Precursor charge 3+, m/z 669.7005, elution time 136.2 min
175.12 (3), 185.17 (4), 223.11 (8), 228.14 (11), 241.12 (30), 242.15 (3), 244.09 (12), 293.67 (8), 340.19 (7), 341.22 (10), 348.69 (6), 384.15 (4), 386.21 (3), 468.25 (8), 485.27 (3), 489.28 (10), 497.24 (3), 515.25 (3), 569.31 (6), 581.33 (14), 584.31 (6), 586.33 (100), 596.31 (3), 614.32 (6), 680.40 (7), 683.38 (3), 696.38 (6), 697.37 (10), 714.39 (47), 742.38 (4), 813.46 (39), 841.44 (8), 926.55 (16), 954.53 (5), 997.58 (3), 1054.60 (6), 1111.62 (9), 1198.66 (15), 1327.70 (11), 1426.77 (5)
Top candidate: VPPSSLVQERSFFVRMK 90%
Modified residues: none
Chemical formula: C91H147N25O24S
Monoisotopic mass: 2006.0772 Da
Intensity explained: 11%
Backbone bonds with an ion: 5 of 16
Protein: Neuronal PAS domain-containing protein 1 (NPAS1, Q99742)
Residues: 236-252
Measured neutral mass: 2006.080 Da
Stretches of unproven order: P2-S5, Q8-F12, F13-K17
Peak annotations:
1426.77 y11+
954.53 y16++
468.25 b5+
581.33 b6+
680.40 b7+
1327.70 b12+

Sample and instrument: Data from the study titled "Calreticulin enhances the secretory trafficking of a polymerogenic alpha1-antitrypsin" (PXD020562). Sampled organism(s): Homo sapiens. Experimental condition: strain: Huh7.5; material: hepatoma cells; treatment: transfected with eYFP-ATZ; extract: GFP-Trap pull-down of eYFP-ATZ. enzyme=trypsin. Acquired with HCD fragmentation.